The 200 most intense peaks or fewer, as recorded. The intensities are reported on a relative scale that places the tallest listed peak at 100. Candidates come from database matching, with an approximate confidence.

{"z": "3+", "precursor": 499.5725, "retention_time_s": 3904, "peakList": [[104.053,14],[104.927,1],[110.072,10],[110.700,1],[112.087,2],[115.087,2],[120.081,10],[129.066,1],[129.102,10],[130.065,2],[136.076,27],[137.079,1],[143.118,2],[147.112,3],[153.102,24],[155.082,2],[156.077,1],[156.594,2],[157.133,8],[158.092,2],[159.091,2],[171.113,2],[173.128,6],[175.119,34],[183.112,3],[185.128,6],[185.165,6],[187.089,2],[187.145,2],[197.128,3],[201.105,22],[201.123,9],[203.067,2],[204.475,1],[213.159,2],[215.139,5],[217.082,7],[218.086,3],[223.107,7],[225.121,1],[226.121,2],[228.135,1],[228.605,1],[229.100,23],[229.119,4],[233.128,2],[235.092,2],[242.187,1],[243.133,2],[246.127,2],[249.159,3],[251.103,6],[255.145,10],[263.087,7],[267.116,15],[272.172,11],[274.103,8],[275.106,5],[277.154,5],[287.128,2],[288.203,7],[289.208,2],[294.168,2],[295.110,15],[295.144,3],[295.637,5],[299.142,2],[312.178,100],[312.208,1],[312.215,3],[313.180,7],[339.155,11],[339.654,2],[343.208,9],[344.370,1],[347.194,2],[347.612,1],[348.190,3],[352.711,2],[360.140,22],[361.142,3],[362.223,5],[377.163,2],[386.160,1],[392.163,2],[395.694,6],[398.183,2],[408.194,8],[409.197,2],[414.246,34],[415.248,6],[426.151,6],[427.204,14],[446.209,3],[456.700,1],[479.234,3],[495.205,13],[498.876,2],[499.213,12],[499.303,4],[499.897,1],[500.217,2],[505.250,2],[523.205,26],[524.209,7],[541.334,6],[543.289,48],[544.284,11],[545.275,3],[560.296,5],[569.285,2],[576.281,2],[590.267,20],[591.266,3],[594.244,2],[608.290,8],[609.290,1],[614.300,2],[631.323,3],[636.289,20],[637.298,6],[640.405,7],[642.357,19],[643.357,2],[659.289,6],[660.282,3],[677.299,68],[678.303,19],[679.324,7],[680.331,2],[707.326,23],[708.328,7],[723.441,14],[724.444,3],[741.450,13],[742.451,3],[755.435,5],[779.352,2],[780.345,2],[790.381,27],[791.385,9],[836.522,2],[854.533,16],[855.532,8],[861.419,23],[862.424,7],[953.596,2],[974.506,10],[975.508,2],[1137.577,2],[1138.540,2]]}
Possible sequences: {"PMMYLALSYDHR": "99%"}
Molecular formula: C67H101N17O18S2
Calculated mass: 1495.6952 Da
Explained intensity: 60%
Backbone bonds with an ion: 10 of 11
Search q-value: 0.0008
Measured neutral mass: 1495.696 Da
Fragment ions: Imm-M at 104.053, Imm-H at 110.072, Imm-R-NH3 at 112.087, Imm-Y at 136.076, Imm-Y iso1 at 137.079, y2++ at 156.594, LA-CO internal at 157.133, y1-NH3 at 158.092, LS-CO internal at 173.128, y1 at 175.119, LS-H2O internal at 183.112, LA internal at 185.128, a2 at 201.105, LS internal at 201.123, SY-CO internal at 223.107, b2 at 229.100, MM-CO internal at 235.092, YL-CO internal at 249.159, SY internal at 251.103, MM internal at 263.087, MY-CO internal at 267.116, YL internal at 277.154, y2-H2O at 294.168, MY internal at 295.110, y4++ at 295.637, y2 at 312.178, y2 iso1 at 313.180, y5++ at 339.155, y5++ iso1 at 339.654, YLA internal at 348.190, b3 at 360.140, b3 iso1 at 361.142, y6++ at 395.694, MYL internal at 408.194, y3-H2O at 409.197, MMY internal at 426.151, y3 at 427.204, MYLA internal at 479.234, b4 at 523.205, b4 iso1 at 524.209, y9++ at 569.285, y4 at 590.267, y4 iso1 at 591.266, a5 at 608.290, a5 iso1 at 609.290, b5 at 636.289, y5-H2O at 659.289, y5 at 677.299, y5 iso1 at 678.303, b6 at 707.326, b6 iso1 at 708.328, y6 at 790.381, y6 iso1 at 791.385, y7 at 861.419, y7 iso1 at 862.424, y8 at 974.506, y8 iso1 at 975.508, y9 at 1137.577

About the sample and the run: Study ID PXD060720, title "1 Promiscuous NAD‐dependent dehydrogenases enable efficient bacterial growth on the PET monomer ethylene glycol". Taxonomy: Paracoccus denitrificans SD1. Recorded for this sample: material: cells. Digest: trypsin. Setup: Orbitrap Exploris 480, HCD.